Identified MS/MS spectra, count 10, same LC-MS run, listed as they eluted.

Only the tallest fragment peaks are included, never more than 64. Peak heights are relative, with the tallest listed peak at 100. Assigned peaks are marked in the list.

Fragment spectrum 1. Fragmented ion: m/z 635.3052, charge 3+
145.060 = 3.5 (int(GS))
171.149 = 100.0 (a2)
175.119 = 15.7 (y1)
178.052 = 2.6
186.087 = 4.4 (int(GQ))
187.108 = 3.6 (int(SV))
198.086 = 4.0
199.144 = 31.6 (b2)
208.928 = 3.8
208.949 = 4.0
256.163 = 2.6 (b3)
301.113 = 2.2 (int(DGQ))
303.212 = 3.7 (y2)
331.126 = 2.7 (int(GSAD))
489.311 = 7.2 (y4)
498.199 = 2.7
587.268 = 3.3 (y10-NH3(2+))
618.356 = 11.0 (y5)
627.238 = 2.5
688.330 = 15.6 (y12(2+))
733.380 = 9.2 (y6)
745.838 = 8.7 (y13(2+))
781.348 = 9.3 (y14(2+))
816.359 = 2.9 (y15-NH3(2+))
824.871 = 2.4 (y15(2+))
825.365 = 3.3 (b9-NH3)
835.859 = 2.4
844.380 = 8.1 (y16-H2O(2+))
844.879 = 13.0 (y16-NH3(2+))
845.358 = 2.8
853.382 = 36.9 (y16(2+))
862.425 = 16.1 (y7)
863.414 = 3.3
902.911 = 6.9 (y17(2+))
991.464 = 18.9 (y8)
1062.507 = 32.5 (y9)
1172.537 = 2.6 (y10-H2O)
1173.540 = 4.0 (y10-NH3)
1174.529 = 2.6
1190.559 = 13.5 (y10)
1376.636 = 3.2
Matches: {"VVGSADGQQAEEDESVKR": "99%"}

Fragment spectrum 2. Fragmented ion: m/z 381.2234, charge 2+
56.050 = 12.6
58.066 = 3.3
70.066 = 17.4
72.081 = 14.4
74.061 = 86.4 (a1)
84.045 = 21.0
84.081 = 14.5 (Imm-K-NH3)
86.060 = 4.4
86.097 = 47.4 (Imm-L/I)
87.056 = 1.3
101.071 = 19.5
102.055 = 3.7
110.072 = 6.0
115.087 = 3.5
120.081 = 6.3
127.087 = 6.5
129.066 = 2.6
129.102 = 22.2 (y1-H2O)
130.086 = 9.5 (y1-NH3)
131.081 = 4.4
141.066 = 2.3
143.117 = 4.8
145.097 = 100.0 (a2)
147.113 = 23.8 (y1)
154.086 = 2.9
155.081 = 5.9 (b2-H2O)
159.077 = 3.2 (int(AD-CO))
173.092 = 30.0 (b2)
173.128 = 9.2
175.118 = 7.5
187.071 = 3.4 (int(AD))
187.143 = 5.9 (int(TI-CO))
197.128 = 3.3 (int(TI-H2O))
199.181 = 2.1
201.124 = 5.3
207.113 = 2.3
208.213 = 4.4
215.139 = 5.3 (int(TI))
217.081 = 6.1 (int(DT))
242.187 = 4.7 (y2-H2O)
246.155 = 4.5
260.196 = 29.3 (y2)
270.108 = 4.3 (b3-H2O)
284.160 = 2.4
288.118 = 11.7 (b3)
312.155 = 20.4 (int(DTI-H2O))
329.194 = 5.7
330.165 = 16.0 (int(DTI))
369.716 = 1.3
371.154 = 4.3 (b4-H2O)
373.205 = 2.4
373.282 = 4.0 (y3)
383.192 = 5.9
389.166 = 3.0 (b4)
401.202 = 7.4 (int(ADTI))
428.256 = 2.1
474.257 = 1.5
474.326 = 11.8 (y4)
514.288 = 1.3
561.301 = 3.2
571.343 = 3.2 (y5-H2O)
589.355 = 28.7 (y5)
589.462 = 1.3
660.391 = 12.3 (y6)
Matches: {"TADTIIK": "99%"}

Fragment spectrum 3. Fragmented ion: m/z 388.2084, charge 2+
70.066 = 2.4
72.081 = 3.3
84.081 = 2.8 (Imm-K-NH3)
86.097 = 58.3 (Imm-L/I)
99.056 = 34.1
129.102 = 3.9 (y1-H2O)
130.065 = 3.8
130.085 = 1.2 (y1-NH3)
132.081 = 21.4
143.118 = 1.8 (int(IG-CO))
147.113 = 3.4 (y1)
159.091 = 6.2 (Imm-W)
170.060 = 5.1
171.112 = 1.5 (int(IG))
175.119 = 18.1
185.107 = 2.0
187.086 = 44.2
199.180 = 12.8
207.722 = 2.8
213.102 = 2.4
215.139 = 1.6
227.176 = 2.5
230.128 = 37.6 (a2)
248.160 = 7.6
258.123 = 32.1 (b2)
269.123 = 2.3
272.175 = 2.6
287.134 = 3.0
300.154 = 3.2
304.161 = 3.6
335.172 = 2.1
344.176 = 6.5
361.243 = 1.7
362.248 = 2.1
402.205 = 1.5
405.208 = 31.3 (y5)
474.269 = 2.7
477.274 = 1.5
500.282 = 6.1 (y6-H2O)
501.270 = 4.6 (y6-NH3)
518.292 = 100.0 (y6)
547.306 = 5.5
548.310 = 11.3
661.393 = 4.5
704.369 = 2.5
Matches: {"WAIGGSGK": "90%"}

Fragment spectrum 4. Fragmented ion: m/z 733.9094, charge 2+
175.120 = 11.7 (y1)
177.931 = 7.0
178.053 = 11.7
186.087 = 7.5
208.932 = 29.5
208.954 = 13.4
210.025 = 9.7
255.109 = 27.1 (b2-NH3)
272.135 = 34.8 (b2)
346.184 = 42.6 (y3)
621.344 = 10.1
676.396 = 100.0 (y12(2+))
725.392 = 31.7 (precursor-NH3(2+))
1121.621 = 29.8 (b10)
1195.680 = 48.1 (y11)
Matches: {"DRPVVIVINDNGR": "90%"}

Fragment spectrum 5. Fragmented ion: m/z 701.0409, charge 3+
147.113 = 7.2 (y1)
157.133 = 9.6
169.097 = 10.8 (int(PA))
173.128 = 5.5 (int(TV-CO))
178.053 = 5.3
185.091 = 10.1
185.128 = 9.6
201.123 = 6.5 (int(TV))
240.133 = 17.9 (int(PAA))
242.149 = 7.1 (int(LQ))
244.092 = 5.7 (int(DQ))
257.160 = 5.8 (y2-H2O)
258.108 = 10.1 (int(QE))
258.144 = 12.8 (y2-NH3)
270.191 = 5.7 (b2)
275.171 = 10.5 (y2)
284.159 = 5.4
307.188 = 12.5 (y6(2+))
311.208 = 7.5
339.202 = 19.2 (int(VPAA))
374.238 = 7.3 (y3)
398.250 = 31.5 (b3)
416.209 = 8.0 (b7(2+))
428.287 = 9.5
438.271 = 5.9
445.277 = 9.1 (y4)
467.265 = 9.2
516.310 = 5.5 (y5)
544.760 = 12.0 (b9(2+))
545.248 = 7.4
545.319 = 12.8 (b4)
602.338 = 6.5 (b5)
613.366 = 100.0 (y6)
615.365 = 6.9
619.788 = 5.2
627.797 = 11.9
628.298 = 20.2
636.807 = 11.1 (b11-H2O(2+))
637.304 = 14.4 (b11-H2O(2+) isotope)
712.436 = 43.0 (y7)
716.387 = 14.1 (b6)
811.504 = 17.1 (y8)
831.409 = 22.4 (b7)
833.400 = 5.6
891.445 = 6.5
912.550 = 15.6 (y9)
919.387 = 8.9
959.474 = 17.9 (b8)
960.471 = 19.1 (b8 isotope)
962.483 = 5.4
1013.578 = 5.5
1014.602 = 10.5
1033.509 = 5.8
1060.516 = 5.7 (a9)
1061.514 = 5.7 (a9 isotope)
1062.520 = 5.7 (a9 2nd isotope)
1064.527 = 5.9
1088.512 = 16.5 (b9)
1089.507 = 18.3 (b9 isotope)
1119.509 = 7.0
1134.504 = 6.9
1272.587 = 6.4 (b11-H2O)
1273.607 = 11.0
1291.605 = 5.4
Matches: {"RLQFGNDQETTVVPAAVQK": "99%"}

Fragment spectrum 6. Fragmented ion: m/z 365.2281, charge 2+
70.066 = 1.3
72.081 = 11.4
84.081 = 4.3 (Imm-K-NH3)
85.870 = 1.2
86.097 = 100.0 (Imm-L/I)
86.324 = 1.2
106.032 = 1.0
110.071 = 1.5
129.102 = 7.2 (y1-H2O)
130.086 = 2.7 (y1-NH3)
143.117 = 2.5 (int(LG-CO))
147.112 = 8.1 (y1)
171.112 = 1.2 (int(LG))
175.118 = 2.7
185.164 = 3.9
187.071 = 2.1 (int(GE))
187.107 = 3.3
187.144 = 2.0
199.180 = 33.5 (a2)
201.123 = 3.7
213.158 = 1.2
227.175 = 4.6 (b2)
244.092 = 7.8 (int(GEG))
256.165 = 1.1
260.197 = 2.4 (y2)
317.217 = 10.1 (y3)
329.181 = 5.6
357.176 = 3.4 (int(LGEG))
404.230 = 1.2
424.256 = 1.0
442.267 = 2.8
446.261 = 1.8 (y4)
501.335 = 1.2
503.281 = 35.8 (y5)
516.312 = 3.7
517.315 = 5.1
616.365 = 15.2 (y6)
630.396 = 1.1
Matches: {"LLGEGLK": "99%"}

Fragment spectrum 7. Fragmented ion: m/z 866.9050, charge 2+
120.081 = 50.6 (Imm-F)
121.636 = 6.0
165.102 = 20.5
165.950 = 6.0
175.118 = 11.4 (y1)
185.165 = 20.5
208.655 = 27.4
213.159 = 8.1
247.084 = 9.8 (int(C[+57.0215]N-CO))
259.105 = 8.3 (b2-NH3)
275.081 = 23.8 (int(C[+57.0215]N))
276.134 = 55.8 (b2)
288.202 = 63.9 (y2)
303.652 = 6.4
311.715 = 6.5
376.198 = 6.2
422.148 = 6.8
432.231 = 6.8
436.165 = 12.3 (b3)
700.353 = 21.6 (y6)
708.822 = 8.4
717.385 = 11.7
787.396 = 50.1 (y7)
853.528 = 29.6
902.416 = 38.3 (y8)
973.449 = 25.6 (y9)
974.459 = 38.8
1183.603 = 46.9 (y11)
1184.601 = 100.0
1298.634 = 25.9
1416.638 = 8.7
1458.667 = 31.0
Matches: {"FQC[+57.0215]NPLADSPAEDIR": "99%"}

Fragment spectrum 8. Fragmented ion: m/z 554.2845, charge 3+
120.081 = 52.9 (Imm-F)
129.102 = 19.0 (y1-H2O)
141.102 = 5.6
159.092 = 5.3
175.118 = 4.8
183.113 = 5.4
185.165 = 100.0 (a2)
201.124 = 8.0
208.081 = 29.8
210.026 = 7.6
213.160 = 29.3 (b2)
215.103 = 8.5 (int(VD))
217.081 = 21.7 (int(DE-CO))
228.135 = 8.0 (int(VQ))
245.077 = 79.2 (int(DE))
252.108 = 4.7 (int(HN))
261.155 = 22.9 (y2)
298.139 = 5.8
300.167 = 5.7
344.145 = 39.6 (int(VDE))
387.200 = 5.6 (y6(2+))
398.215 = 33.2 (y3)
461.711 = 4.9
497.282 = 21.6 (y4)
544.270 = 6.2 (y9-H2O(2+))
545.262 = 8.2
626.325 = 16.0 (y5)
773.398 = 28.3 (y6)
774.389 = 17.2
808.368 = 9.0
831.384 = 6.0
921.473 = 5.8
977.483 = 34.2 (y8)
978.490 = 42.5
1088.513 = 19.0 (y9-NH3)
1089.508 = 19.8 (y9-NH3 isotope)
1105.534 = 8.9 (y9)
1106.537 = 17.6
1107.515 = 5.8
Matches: {"IVDEVQGFFEVHNK": "99%"}

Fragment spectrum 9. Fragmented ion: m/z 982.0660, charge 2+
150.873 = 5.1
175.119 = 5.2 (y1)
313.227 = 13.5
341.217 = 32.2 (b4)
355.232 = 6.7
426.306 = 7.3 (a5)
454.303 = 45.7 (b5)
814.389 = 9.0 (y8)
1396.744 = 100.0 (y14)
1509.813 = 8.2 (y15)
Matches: {"LGAVIIPASTLLGPADLADR": "90%"}

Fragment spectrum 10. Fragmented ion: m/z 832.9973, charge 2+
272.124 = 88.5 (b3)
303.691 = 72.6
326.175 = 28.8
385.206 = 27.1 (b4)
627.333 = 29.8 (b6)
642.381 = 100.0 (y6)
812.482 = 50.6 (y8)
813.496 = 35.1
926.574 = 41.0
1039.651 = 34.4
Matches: {"AAELLEIIGLPVELGK": "90%"}

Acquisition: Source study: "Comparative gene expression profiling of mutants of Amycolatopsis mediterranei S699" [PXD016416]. Sample from Amycolatopsis mediterranei S699. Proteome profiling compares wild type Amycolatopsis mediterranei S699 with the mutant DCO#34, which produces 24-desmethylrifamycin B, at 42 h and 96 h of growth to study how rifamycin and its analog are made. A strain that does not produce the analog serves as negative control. The sample: material: cells. Protease: trypsin. Instrument | Q Exactive.